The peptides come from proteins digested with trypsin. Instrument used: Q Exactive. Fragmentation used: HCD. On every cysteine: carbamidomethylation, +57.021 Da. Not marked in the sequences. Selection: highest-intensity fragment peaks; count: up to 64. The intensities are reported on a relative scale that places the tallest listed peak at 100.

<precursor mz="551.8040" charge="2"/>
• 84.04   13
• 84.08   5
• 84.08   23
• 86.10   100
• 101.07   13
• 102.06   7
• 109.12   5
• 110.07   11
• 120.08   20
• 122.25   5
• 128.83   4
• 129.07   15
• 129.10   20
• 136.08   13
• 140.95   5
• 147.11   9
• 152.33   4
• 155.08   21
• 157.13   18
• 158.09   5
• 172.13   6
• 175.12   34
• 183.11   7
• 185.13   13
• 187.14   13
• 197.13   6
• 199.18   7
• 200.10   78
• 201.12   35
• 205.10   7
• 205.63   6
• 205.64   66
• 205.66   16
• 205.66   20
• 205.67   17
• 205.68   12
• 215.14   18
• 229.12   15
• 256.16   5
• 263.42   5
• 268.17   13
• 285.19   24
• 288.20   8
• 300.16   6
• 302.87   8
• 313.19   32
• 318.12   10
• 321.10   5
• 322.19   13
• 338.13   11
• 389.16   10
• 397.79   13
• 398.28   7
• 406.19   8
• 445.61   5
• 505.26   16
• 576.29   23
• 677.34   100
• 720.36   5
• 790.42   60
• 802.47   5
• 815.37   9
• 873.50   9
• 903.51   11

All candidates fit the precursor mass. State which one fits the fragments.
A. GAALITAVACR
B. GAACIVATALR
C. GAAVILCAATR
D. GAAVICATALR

Option A, GAALITAVACR.

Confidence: near certain, 99%
Labelled peaks: y1 +R = 175.12; y3 +AC = 406.19; y4 +V = 505.26; y5 +A = 576.29; y6 +T = 677.34; y7 +I = 790.42; y8 +L = 903.51; b2 +GA = 129.07; b3 +A = 200.10; b4 +L = 313.19; y1-NH3 = 158.09; y2-NH3 = 318.12; y3-NH3 = 389.16; a2 = 101.07; a4 = 285.19; int(AL-CO) = 157.13; int(AL) = 185.13; int(IT-CO) = 187.14; int(IT-H2O) = 197.13; int(IT) = 215.14; int(AAL) = 256.16; immonium L/I = 86.10